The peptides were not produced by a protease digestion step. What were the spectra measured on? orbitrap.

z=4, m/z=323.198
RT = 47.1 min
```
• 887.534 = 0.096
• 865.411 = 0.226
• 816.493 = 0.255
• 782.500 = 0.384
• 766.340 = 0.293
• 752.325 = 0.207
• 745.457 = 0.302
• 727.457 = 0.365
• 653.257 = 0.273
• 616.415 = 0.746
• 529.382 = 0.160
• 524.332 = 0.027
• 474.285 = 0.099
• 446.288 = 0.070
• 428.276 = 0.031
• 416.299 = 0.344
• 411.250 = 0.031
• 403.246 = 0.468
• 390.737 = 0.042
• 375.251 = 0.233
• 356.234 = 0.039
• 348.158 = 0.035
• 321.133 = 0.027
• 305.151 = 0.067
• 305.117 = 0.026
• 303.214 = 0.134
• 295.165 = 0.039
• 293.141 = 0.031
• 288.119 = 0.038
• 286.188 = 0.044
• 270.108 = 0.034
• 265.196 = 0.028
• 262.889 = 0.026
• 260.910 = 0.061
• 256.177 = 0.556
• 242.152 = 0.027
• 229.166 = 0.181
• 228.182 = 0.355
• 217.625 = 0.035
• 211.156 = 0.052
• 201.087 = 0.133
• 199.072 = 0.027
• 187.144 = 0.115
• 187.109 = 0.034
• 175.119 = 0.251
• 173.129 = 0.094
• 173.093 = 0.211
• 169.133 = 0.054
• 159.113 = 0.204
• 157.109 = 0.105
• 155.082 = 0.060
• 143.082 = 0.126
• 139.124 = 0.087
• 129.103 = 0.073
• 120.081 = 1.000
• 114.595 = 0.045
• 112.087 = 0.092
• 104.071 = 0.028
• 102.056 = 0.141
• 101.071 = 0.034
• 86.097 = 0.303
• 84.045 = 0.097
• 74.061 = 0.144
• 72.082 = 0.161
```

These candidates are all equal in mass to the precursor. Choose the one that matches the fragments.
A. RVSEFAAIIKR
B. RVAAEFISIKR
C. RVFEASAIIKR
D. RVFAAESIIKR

Best fit: D
Matching the b and y ions to the spectrum gives 7 for A, 5 for B, 8 for C and 12 for D.

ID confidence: very strong, 99%
Assignments: 72.082 (Imm-V); 84.045 (Imm-E-H2O); 86.097 (Imm-L/I); 102.056 (Imm-E); 112.087 (Imm-R-NH3); 120.081 (b2-NH3++); 143.082 (AA internal); 157.109 (y1-H2O); 173.093 (AE-CO internal); 175.119 (y1); 201.087 (AE internal); 228.182 (a2); 256.177 (b2); 265.196 (y4++); 270.108 (AES-H2O internal); 286.188 (y2-NH3); 288.119 (AES internal); 303.214 (y2); 375.251 (a3); 403.246 (b3); 416.299 (y3); 446.288 (a4); 474.285 (b4); 529.382 (y4); 616.415 (y5); 745.457 (y6); 816.493 (y7); 887.534 (y8)